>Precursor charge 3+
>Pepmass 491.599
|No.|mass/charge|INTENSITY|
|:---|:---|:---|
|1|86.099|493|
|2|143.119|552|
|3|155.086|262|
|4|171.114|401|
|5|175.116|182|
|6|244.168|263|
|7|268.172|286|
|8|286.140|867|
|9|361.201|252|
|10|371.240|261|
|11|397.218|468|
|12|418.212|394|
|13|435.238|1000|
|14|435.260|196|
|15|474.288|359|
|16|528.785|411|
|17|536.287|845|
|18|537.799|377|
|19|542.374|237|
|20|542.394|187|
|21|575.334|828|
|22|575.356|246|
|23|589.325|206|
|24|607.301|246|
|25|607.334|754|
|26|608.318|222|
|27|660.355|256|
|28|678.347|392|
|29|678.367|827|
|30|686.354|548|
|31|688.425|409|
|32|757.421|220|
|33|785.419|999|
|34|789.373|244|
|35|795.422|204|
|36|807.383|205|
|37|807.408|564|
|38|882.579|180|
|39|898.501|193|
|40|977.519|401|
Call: AVDIPGLEAATPYR, confident
PTMs: none | Monoisotopic mass: 1471.7671 Da | Backbone bonds with an ion: 9 of 13 | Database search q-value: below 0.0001
Ion assignments: {"175.116": "y_1", "435.238": "y_3", "536.287": "y_4", "607.334": "y_5", "678.347": "y_6", "807.408": "y_7", "977.519": "y_9", "171.114": "b_2", "286.140": "b_3", "795.422": "b_8", "418.212": "y_3-NH3", "589.325": "y_5-H2O", "660.355": "y_6-H2O", "528.785": "y_10-H2O++", "143.119": "a_2", "86.099": "imm(L/I)"}

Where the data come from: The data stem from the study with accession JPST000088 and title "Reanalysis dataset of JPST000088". The sample was prepared from Homo sapiens. Cleaved with trypsin. The measurements were made on TripleTOF 5600.